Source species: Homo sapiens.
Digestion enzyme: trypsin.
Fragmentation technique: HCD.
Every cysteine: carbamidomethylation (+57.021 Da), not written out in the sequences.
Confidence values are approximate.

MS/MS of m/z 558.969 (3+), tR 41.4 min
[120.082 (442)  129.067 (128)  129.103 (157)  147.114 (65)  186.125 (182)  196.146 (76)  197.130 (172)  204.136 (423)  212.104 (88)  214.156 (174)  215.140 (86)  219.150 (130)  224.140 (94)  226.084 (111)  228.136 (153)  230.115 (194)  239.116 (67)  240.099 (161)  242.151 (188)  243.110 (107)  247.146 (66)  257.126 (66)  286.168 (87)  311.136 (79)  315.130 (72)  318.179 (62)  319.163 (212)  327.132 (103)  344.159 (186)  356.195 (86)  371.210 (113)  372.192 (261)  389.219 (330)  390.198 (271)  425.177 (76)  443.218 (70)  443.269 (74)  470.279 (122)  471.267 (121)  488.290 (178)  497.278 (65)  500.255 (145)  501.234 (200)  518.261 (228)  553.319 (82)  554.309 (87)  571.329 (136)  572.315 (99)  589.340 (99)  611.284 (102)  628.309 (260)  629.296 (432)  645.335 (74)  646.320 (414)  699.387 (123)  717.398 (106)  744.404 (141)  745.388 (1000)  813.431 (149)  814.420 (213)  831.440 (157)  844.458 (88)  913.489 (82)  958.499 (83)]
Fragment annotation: 147.114 is y1, 204.136 is y2, 319.163 is y3, 390.198 is y4, 518.261 is y5, 646.320 is y6, 745.388 is y7, 844.458 is y8, 958.499 is y9, 242.151 is b2, 389.219 is b3, 488.290 is b4, 589.340 is b5, 717.398 is b6, 831.440 is b7, 129.103 is y1-H2O, 186.125 is y2-H2O, 501.234 is y5-NH3, 629.296 is y6-NH3, 224.140 is b2-H2O, 371.210 is b3-H2O, 372.192 is b3-NH3, 470.279 is b4-H2O, 471.267 is b4-NH3, 571.329 is b5-H2O, 572.315 is b5-NH3, 699.387 is b6-H2O, 813.431 is b7-H2O, 814.420 is b7-NH3, 913.489 is b8-NH3, 214.156 is a2, 212.104 is TQ-H2O internal, 219.150 is FV-CO internal, 228.136 is VQ internal, 230.115 is TQ internal, 243.110 is QN internal, 247.146 is FV internal, 257.126 is QQ internal, 315.130 is QAN(+0.98) internal, 344.159 is TQN internal, 356.195 is VQQ internal, 120.082 is Imm-F
Proposed sequence: QLFVTQNVVQQAN(+0.98)GK [99%]
Modified residues: deamidation on N13 | Chemical formula: C73H119N21O24 | Theoretical neutral mass: 1673.8737 Da | Backbone bonds with an ion: 13 of 14 | Source protein: Cell division cycle protein 20 homolog B (CDC20B, Q86Y33) | Organism: Homo sapiens | Observed mass: 1673.885 Da